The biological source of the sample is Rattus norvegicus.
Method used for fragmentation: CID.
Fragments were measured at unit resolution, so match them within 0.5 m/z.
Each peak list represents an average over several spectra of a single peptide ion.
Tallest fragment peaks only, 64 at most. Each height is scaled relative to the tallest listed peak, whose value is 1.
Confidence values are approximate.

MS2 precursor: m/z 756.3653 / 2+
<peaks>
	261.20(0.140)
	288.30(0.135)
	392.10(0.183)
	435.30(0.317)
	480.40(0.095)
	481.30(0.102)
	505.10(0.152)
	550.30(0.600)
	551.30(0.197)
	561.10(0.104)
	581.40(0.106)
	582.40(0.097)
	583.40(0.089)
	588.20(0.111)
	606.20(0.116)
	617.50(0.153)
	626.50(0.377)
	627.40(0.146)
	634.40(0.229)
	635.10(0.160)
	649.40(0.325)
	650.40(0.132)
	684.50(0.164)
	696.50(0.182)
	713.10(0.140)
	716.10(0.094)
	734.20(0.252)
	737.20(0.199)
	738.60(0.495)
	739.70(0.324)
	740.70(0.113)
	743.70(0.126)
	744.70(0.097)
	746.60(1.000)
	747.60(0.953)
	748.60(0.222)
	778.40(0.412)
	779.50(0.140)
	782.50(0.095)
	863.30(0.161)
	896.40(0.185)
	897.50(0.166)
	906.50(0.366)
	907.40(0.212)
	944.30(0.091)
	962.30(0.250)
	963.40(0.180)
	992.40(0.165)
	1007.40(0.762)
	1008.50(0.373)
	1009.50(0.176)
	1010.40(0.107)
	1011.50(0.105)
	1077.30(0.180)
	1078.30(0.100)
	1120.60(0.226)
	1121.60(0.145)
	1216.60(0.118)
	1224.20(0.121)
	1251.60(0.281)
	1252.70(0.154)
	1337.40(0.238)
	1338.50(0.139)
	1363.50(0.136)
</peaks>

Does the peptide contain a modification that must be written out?
No, nothing to report.

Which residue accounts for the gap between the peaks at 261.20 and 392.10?
That is a gap of 130.90, so it matches methionine (M) (residue mass 131.04).

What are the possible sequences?
#1 MEMLTQEVDFLR [firm]

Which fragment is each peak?
b_2 261.20, y_2 288.30, b_3 392.10, y_3 435.30, b_4 505.10, y_4 550.30, y_4 iso1 551.30, b_5-H2O 588.20, b_5 606.20, y_10++ 626.50, y_5 649.40, y_5 iso1 650.40, b_6 734.20, y_6 778.40, y_6 iso1 779.50, b_7 863.30, y_7 906.50, y_7 iso1 907.40, b_8 962.30, b_8 iso1 963.40, y_8 1007.40, y_8 iso1 1008.50, b_9 1077.30, b_9 iso1 1078.30, y_9 1120.60, y_9 iso1 1121.60, y_10 1251.60, y_10 iso1 1252.70

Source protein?
Keratin, type II cytoskeletal 2 epidermal (Krt2, Q6IG02), residues 322 to 333.

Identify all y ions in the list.
y2, y3, y4, y5, y6, y7, y8, y9 and y10.

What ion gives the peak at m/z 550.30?
Peak m/z 550.30 -> y_4: the last 4 residues (DFLR), charge 1+.

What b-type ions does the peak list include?
b2, b3, b4, b5, b6, b7, b8 and b9.